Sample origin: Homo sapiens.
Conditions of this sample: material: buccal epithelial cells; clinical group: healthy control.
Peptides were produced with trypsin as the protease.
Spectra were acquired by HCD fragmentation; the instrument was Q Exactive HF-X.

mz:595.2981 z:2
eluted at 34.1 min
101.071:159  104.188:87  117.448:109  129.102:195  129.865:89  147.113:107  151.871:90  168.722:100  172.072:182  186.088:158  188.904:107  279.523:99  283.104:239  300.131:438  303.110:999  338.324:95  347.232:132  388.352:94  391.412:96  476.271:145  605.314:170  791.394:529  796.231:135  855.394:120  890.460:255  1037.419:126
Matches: {"NGQVWEESLK": "99%"}
Chemical formula: C52H80N14O18; Calculated monoisotopic mass: 1188.5775 Da; Precursor error: +3.5 ppm; From protein: Lactoperoxidase (LPO, P22079); Taxon: Homo sapiens; Order not fixed by the main ion series: N1-G2, S8-L9
Interpreted peaks:
- 791.39: y6
- 300.13: b3
- 890.46: y7
- 283.10: b3-NH3
- 129.10: y1-H2O
- 172.07: b2
- 605.31: y5
- 101.07: Q immonium
- 186.09: int GQ
- 476.27: y4
- 347.23: y3
- 147.11: y1